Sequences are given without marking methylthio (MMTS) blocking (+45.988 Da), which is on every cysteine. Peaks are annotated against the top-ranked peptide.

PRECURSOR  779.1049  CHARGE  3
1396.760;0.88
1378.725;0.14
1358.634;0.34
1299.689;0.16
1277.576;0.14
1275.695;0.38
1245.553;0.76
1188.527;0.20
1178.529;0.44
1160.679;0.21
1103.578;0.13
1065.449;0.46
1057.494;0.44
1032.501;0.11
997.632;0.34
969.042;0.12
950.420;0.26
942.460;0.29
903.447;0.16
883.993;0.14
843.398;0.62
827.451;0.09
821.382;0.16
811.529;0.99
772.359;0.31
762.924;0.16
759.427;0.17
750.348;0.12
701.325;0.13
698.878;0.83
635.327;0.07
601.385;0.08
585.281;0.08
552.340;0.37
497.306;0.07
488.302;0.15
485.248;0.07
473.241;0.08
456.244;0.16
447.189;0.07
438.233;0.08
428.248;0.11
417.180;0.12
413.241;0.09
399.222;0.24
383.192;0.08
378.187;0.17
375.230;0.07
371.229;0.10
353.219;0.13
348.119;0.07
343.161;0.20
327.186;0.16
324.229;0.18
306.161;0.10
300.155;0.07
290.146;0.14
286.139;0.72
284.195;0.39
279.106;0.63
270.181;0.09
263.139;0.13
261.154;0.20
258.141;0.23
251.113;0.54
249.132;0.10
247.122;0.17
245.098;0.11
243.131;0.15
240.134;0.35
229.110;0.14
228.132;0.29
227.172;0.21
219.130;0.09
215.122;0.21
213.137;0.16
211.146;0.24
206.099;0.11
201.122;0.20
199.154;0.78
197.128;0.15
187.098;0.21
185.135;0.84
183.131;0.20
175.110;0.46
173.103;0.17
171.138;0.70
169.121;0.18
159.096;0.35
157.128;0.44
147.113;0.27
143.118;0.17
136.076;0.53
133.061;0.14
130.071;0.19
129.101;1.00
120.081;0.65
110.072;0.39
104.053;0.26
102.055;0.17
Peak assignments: 147.113 is y1, 261.154 is y2, 759.427 is y7, 1103.578 is y10, 1299.689 is y12, 1396.760 is y13, 698.878 is y13^2+, 762.924 is y14^2+, 827.451 is y15^2+, 883.993 is y16^2+, 969.042 is y18^2+, 286.139 is b3, 399.222 is b4, 456.244 is b5, 129.101 is y1-H2O, 1378.725 is y13-H2O, 438.233 is b5-H2O, 258.141 is a3, 371.229 is a4, 428.248 is a5, 102.055 is immonium E
Potential peptides: {"GDIIGIIEKPPVGTWTGLLNNK": "99%"}
Modified residues: none
Formula: C107H175N27O31
Theoretical neutral mass: 2334.2947 Da
Mass error: -0.8 ppm
Bonds covered: 12 of 21
Precursor neutral mass: 2334.293 Da
Residues the ladder does not order: G1-I3, P11-V12, G13-W15, T16-N20

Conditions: Species of origin: Gallus gallus. Conditions of this sample: strain: specific-pathogen-free White Leghorn; material: spleen; time: 4 days post-infection. Digested with trypsin. Run on Q Exactive.